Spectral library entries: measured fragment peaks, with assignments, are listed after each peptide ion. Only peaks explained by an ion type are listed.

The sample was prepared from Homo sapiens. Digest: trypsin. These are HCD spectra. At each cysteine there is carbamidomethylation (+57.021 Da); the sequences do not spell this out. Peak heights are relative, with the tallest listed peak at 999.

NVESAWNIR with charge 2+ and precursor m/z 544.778
102.0556 | 78 <immonium E>;
159.0919 | 61 <immonium W>;
175.1193 | 262 <y1>;
186.1241 | 999 <a2>;
197.0926 | 69 <b2-NH3>;
214.1190 | 260 <b2>;
288.2042 | 63 <y2>;
402.2466 | 88 <y3>;
588.3260 | 193 <y4>;
659.3635 | 118 <y5>;
746.3955 | 431 <y6>;
857.4265 | 108 <y7-H2O>;
875.4379 | 928 <y7>
Certainty: confident

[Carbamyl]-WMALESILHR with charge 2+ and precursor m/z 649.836
159.0920 | 411 <immonium W>;
175.1194 | 287 <y1>;
202.0979 | 188 <a1>;
230.0928 | 909 <b1>;
312.1782 | 156 <y2>;
361.1334 | 626 <b2>;
425.2629 | 212 <y3>;
432.1707 | 514 <b3>;
538.3477 | 98 <y4>;
625.3814 | 446 <y5>;
754.4213 | 802 <y6>;
867.5057 | 641 <y7>;
938.5428 | 999 <y8>;
1069.5833 | 450 <y9>
Certainty: confident

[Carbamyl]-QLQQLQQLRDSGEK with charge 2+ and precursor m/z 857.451
129.1029 | 222 <y1-H2O>;
147.1131 | 320 <y1>;
172.0717 | 505 <b1>;
285.1560 | 260 <b2>;
370.2086 | 229 <LQQ internal>;
396.1892 | 196 <b3-NH3>;
420.2098 | 410 <y4>;
541.2734 | 260 <b4>;
654.3621 | 225 <b5>;
691.3349 | 265 <y6>;
706.8638 | 205 <y12-NH3²⁺>;
771.9149 | 492 <y13²⁺>;
804.4250 | 276 <y7>;
848.9352 | 999 <parent-NH3²⁺>;
932.4761 | 417 <y8>;
1060.5398 | 669 <y9>;
1173.6160 | 524 <y10>;
1284.6541 | 215 <y11-NH3>;
1294.6902 | 278 <b10>;
1301.6899 | 551 <y11>;
1412.7194 | 183 <y12-NH3>;
1429.7241 | 284 <y12>;
1567.7712 | 197 <b13>
Certainty: confident

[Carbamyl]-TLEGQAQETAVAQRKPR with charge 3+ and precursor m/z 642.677
175.1193 | 54 <y1>;
215.1394 | 120 <LE-CO internal>;
240.1342 | 245 <b2-H2O>;
243.1331 | 63 <LE internal>;
258.1438 | 67 <b2>;
387.1883 | 49 <b3>;
513.8132 | 57 <y9²⁺>;
578.3339 | 89 <y10²⁺>;
633.8518 | 57 <y11-NH3²⁺>;
677.8801 | 353 <y12²⁺>;
733.3991 | 70 <y13-NH3²⁺>;
741.9144 | 115 <y13²⁺>;
761.9091 | 79 <y14-NH3²⁺>;
770.4213 | 999 <y14²⁺>;
825.9385 | 96 <y15-H2O²⁺>;
826.4344 | 149 <y15-NH3²⁺>;
834.9429 | 604 <y15²⁺>;
891.4873 | 190 <y16²⁺>
Certainty: confident

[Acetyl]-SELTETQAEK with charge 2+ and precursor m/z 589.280
129.1021 | 526 <y1-H2O>;
130.0503 | 606 <b1>;
130.0865 | 118 <y1-NH3>;
147.1126 | 191 <y1>;
197.1267 | 108 <LT-H2O internal>;
215.1400 | 134 <LT internal>;
231.0977 | 81 <a2>;
241.0818 | 999 <b2-H2O>;
258.1446 | 142 <y2-H2O>;
259.0924 | 188 <b2>;
276.1553 | 118 <y2>;
329.1446 | 100 <QAE internal>;
344.1823 | 82 <a3>;
347.1919 | 379 <y3>;
372.1772 | 111 <b3>;
576.2985 | 572 <y5>;
687.3306 | 107 <y6-H2O>;
705.3437 | 385 <y6>;
806.3878 | 854 <y7>;
901.4619 | 105 <y8-H2O>
Certainty: confident